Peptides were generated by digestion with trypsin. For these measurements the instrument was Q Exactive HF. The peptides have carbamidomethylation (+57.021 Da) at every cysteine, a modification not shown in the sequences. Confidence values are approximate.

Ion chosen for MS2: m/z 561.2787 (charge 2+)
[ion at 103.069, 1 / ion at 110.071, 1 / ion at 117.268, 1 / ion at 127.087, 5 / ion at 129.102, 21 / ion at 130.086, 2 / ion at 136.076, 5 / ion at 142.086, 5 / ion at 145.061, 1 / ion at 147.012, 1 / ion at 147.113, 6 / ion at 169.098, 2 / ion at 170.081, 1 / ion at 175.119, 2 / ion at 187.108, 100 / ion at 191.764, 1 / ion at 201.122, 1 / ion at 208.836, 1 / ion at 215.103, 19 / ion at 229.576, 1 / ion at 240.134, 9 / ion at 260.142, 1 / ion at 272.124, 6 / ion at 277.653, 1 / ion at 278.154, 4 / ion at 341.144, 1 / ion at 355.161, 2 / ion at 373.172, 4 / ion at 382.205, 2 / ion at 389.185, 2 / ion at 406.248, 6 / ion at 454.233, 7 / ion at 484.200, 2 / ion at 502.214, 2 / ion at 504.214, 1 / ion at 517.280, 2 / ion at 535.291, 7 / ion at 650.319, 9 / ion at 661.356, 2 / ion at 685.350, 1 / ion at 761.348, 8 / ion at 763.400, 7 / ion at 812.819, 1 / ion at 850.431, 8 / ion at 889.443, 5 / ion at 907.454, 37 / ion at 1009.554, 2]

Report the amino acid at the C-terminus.
K = lysine.

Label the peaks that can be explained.
- y1+ +K, 147.113
- y2+ +M, 278.154
- y3+ +K, 406.248
- y4+ +E, 535.291
- y5+ +D, 650.319
- y6+ +L, 763.400
- y6++, 382.205
- y7+ +S, 850.431
- y8+ +G, 907.454
- y8++, 454.233
- b2+ +DV, 215.103
- b3+ +G, 272.124
- y1-H2O+, 129.102
- y1-NH3+, 130.086
- y2-H2O+, 260.142
- y4-H2O+, 517.280
- y8-H2O+, 889.443
- b4-H2O+, 341.144
- a2+, 187.108
- GS internal, 145.061
- SL internal, 201.122
- DEK-H2O internal, 355.161
- DEK internal, 373.172
- EKM internal, 389.185
- DEKM internal, 504.214

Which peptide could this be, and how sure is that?
- DVGSLDEKMK | very strong